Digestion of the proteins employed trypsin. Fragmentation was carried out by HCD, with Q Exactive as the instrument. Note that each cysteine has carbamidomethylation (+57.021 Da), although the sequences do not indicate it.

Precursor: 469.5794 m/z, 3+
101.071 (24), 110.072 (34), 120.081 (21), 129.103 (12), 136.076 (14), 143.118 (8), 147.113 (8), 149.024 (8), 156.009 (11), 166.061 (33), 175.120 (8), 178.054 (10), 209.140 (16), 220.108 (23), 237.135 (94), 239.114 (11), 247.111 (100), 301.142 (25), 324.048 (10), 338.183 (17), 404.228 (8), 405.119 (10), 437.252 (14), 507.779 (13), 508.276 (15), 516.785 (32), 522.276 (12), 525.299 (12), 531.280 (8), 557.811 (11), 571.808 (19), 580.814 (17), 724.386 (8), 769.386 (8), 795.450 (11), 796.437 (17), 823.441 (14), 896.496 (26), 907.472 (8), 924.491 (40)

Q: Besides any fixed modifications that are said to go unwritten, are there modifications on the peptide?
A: The answer is no.

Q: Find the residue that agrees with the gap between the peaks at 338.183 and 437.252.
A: The spacing comes out at 99.069. That corresponds to valine (V), residue mass 99.068.

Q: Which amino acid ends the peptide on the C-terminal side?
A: Methionine, symbol M.

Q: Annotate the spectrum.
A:
247.111 y2 +PM
237.135 b2 +VH
338.183 b3 +T
437.252 b4 +V
404.228 b7++ +VDR
516.785 b9++ +PQ
580.814 b10++ +Q
507.779 b9-H2O++
571.808 b10-H2O++
209.140 a2
239.114 int. HT
101.071 immonium Q
110.072 immonium H
508.276 b9-H2O++ isotope

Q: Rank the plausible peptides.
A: VHTVVDRPQQPM
Est. probability: 0.99

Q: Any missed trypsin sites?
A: No missed cleavages.

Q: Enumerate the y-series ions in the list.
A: y2.

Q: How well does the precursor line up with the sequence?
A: Calculated m/z 469.5785 implies an error of +2.0 ppm.

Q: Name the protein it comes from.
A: BAG family molecular chaperone regulator 3 (BAG3, O95817), residues 295 to 306.